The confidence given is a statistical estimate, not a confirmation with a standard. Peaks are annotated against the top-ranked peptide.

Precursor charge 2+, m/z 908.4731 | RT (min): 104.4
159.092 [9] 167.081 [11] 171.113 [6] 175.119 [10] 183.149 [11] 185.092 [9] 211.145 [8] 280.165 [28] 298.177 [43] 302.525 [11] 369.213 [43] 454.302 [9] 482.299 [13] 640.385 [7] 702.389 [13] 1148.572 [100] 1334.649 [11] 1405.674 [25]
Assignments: 159.09 is immonium W; 167.08 is int PS-H2O; 171.11 is int LG; 175.12 is y1; 183.15 is a2; 185.09 is int PS; 211.15 is b2; 280.17 is b3-H2O; 298.18 is b3; 369.21 is int PSIA; 454.30 is a5; 482.30 is b5; 702.39 is y6; 1148.57 is y10; 1334.65 is y11; 1405.67 is y12
Proposed peptide: IPSIAWPSFDQTQLGR
Assignment confidence: strong, 90%
Runners-up: -
Mods: none
Calculated monoisotopic mass: 1814.9315 Da
Precursor error: +0.1 ppm
Intensity explained: 95%
Bond coverage: 7 of 15
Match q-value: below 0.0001
Observed mass: 1814.932 Da

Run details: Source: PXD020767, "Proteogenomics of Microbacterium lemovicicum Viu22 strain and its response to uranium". The sample was prepared from Microbacterium sp. LEw-1055. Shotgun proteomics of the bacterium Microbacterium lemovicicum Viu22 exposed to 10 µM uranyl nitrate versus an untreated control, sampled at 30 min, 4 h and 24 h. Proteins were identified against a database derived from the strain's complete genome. Experimental condition: strain: Viu22. Enzyme: trypsin. Spectra were acquired on Q Exactive HF.